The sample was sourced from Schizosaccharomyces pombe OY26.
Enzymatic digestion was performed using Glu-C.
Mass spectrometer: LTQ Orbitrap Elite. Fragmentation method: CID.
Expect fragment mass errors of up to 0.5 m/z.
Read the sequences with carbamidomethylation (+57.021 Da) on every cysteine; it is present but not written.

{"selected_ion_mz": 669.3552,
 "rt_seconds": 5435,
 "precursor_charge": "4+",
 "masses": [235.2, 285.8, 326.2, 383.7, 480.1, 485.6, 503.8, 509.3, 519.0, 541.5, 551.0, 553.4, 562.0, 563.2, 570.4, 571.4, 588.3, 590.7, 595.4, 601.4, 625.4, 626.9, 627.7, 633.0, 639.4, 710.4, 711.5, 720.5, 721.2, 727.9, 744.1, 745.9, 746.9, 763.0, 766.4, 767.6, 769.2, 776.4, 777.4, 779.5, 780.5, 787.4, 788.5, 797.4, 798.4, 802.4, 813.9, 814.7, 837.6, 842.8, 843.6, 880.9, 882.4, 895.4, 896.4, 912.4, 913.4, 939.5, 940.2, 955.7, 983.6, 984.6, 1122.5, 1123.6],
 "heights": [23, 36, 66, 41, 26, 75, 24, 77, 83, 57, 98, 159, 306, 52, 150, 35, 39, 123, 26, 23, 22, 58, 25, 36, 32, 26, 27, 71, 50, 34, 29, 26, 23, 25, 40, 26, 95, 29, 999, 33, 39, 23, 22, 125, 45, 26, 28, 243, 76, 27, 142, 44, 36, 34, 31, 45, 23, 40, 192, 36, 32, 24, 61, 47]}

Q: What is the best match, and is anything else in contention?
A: RKAVDPVWKVPYLPLDPHDVNSE
Probability: 99%

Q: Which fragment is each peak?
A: 235.2: y2 | 551.0: b14(3+) | 553.4: b5-NH3 | 562.0: y10(2+) | 570.4: b5 | 571.4: b5 13C | 590.7: b10(2+) | 720.5: b12(2+) | 766.4: b7 | 777.4: b13(2+) | 797.4: y7 | 798.4: y7 13C | 895.4: y8-NH3 | 912.4: y8 | 913.4: y8 13C | 1122.5: y10 | 1123.6: y10 13C

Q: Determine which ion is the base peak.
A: mz=777.4; ion=b13(2+); description=the first 13 residues (RKAVDPVWKVPYL), charge 2+

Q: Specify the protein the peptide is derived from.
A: 2-isopropylmalate synthase (leu3, O59736), residues 370 to 392.

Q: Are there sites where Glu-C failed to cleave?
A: No site was missed.

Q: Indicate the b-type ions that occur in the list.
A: b5, b7, b10, b12, b13 and b14.